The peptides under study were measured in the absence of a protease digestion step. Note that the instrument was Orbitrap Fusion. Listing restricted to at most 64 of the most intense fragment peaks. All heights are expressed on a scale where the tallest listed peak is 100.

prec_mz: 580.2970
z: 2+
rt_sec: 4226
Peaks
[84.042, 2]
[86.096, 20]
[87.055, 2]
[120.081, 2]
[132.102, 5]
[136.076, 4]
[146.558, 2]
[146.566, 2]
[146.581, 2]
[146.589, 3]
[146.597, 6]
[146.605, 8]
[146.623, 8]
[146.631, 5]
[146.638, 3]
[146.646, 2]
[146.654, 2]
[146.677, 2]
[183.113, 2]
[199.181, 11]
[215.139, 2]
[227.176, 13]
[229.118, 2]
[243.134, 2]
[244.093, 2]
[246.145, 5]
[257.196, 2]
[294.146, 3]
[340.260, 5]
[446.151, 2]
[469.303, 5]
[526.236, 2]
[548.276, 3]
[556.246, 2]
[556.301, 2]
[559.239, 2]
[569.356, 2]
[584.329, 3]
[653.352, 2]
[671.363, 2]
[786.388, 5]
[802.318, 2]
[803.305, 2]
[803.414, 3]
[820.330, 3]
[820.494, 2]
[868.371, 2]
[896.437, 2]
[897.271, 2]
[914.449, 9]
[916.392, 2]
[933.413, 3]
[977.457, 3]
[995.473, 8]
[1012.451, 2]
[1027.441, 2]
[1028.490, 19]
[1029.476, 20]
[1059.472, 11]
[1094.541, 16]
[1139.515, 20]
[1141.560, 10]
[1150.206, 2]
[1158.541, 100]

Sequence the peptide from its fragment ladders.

Neutral mass 1158.579 Da (precursor m/z 580.2970, 2+).

y ladder, starting at 19.018 for water plus a proton, read from the C-terminus:
y1 132.102: +113.084 = L/I
y2 246.145: +114.043 = N
y? 820.330: +574.185 = a gap that this step does not resolve
y? 933.413: +113.083 = L/I
From the last y ion to the whole peptide (MH+): 226.17 = tentatively L/I + L/I

Series: b; read from: N-terminus; start: a proton (1.007):
b2 227.176: +226.169 = tentatively L/I + L/I
b3 340.260: +113.084 = L/I
b4 469.303: +129.043 = E
b5 584.329: +115.026 = D
b6 671.363: +87.034 = S
b7 786.388: +115.025 = D
b8 914.449: +128.061 = Q
b9 1028.490: +114.041 = N
Mass difference, last b ion to MH+ minus H2O: 113.09 = L/I

Together the steps give <226.169>LEDSDQNL, with each open stretch written as its mass. Mass does not tell L from I, so L stands for either.

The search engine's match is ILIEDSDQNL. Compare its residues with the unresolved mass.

IL weighs 226.168, for the gap of 226.169.
Whole peptide: calculated 1158.577 Da, measured 1158.579.

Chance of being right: 99%
Peak labels: 132.102 y1; 246.145 y2; 820.330 y7; 933.413 y8; 227.176 b2; 340.260 b3; 469.303 b4; 584.329 b5; 671.363 b6; 786.388 b7; 914.449 b8; 1028.490 b9; 229.118 y2-NH3; 559.239 y5-NH3; 802.318 y7-H2O; 803.305 y7-NH3; 916.392 y8-NH3; 1029.476 y9-NH3; 653.352 b6-H2O; 896.437 b8-H2O; 199.181 a2; 446.151 int DSDQ; 86.096 Imm-L/I; 87.055 Imm-N